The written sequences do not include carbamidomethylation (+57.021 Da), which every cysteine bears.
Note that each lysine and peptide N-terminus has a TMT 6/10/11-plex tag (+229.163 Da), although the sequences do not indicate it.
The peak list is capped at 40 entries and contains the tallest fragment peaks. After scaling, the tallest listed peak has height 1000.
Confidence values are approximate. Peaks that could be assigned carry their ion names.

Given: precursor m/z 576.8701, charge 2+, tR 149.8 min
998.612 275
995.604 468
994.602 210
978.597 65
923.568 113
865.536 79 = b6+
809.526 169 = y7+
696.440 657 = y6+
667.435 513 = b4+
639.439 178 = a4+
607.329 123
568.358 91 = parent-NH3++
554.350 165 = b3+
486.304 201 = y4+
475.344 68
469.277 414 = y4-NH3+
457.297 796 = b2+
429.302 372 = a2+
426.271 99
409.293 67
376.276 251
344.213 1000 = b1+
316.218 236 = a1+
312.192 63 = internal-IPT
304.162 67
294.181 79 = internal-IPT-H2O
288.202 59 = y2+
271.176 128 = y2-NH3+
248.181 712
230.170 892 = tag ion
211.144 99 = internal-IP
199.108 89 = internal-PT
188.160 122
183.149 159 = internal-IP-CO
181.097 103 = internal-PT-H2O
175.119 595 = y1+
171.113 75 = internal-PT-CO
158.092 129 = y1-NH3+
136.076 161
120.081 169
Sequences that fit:
1. NIPIPTLR: 0.99
Modifications: only the fixed ones
Elemental formula: C50[13C]4H94N13[15N]O13
Calculated mass: 1151.7229 Da
Bond coverage: 6 of 7
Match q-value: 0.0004
Organism: Homo sapiens
Observed mass: 1151.726 Da
Stretches of unproven order: P5-T6

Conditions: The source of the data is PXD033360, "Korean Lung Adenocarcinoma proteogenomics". The sample originates from Homo sapiens. The sample was digested using trypsin. Instrument = Q Exactive; fragmentation = HCD.